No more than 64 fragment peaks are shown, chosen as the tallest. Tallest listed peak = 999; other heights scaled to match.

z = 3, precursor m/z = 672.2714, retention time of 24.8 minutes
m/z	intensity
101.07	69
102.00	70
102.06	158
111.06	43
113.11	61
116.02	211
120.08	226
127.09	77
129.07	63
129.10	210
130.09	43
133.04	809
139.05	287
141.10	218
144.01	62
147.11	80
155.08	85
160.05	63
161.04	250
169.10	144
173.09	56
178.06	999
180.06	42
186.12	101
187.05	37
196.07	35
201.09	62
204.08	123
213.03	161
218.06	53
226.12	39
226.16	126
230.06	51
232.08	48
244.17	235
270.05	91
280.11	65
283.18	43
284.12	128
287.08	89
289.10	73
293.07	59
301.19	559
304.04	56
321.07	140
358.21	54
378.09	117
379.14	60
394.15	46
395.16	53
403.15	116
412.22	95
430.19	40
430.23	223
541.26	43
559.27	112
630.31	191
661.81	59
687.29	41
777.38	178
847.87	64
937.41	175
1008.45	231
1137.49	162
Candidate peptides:
- C[Carbamidomethyl]C[Carbamidomethyl]GAEDK[Carbamidomethyl]EAC[Carbamidomethyl]FAEEGPK, 75%
- C[Carbamidomethyl]C[Carbamidomethyl]GAE[Carbamidomethyl]DKEAC[Carbamidomethyl]FAEEGPK, 5%
These differ only in where the modification sits.
Observed mass: 2013.792 Da
Ion assignments under the best match: 147.11 y1, 244.17 y2, 301.19 y3, 430.23 y4, 559.27 y5, 630.31 y6, 777.38 y7, 937.41 y8, 1008.45 y9, 1137.49 y10, 661.81 y11++, 847.87 y15++, 321.07 b2, 378.09 b3, 129.10 y1-H2O, 130.09 y1-NH3, 226.16 y2-H2O, 283.18 y3-H2O, 412.22 y4-H2O, 541.26 y5-H2O, 133.04 a1, 293.07 a2, 101.07 internal-GA-CO, 127.09 internal-GP-CO, 129.07 internal-GA, 155.08 internal-GP, 173.09 internal-AE-CO, 201.09 internal-AE, 204.08 internal-AC[Carbamidomethyl]-CO, 218.06 internal-C[Carbamidomethyl]G, 232.08 internal-AC[Carbamidomethyl], 284.12 internal-EGP, 289.10 internal-C[Carbamidomethyl]GA, 379.14 internal-AC[Carbamidomethyl]F, 430.19 internal-EDK[Carbamidomethyl], 102.06 immonium E, 120.08 immonium F

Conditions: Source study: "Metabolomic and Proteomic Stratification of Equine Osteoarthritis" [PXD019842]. The sample derives from Equus caballus. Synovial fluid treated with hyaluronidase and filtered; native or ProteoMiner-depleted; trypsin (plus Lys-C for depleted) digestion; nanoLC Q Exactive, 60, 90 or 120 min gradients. The sample: material: synovial fluid; extract: native (no depletion). Digested with trypsin. Mass spectrometer: Q Exactive.